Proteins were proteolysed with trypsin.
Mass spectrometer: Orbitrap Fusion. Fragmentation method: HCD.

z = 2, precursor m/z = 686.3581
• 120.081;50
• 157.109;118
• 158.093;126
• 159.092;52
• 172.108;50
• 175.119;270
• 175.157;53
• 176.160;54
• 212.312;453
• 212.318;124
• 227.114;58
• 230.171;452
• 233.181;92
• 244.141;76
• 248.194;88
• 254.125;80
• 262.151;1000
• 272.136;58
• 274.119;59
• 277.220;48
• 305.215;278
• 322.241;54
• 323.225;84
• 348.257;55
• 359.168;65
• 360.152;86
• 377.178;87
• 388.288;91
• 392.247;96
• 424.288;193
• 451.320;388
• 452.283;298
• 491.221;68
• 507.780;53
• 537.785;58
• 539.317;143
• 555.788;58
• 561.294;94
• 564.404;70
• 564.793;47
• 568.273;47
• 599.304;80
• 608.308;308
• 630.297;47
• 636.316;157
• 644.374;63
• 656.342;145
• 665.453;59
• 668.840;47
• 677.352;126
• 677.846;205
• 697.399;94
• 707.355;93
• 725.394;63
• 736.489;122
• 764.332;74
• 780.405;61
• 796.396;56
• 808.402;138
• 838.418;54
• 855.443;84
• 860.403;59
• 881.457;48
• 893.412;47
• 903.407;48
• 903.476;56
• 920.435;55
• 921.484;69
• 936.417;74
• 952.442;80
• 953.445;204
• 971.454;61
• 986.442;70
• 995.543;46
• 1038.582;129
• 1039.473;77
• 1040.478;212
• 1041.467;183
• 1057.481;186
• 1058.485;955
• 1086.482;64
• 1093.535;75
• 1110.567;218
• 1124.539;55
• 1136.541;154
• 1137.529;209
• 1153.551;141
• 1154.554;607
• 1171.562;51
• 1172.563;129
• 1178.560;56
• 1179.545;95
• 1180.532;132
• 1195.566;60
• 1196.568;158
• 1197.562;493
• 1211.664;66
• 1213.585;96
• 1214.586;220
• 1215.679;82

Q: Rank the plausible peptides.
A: {"[TMTpro]-FSWGGRDSR": 0.99}

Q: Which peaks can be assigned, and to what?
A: 120.081 [imm(F)], 157.109 [y1-H2O], 158.093 [y1-NH3], 159.092 [imm(W)], 175.119 [y1], 244.141 [y2-H2O], 262.151 [y2], 305.215 [intact tag], 359.168 [y3-H2O], 360.152 [y3-NH3], 377.178 [y3], 424.288 [a1], 452.283 [b1], 539.317 [b2], 555.788 [b7++], 599.304 [b8++], 630.297 [y6-NH3], 677.352 [precursor-H2O++], 677.846 [precursor-NH3++], 697.399 [a3], 725.394 [b3], 903.407 [y8-NH3], 920.435 [y8], 995.543 [b6], 1093.535 [b7-NH3], 1110.567 [b7]

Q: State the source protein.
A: Myelin basic protein (Mbp, A0A8L2QCS8), residues 358 to 366.

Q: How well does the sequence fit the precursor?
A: Theoretical m/z 686.3581; mass error 0.0 ppm.